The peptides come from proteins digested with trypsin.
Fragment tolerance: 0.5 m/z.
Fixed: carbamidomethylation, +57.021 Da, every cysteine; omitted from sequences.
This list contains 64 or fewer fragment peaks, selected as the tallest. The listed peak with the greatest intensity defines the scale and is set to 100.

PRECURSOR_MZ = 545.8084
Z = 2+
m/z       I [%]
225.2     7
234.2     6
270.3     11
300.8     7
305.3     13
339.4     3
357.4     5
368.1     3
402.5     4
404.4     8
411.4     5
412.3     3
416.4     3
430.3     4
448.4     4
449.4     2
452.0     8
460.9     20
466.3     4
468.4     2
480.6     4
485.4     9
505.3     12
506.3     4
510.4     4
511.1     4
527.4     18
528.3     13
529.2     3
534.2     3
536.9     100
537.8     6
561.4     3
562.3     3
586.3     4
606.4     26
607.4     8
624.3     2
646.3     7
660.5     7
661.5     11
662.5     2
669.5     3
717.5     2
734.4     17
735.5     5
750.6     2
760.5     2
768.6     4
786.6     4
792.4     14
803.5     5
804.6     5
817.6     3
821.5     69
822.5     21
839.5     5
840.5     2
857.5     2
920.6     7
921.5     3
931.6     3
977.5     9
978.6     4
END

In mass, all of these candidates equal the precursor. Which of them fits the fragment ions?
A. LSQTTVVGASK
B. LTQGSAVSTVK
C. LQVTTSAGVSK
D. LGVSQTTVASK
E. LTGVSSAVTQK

Select D (LGVSQTTVASK). Matching b and y ions: 8 for A, 1 for B, 5 for C, 18 for D and 1 for E.

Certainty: high, 99%
Peak labels:
- 536.9: p-H2O 2+
- 821.5: y8
- 606.4: y6
- 822.5: y8 M+1
- 460.9: y9 2+
- 734.4: y7
- 305.3: y3
- 505.3: y5
- 270.3: b3
- 977.5: y10
- 485.4: b5
- 404.4: y4
- 607.4: y6 M+1
- 920.6: y9
- 234.2: y2
- 803.5: y8-H2O
- 735.5: y7 M+1
- 839.5: b9-H2O
- 357.4: b4
- 506.3: y5 M+1
- 786.6: b8
- 768.6: b8-H2O
- 978.6: y10 M+1
- 586.3: b6
- 339.4: b4-H2O
- 669.5: b7-H2O
- 921.5: y9 M+1
- 468.4: b5-NH3
- 857.5: b9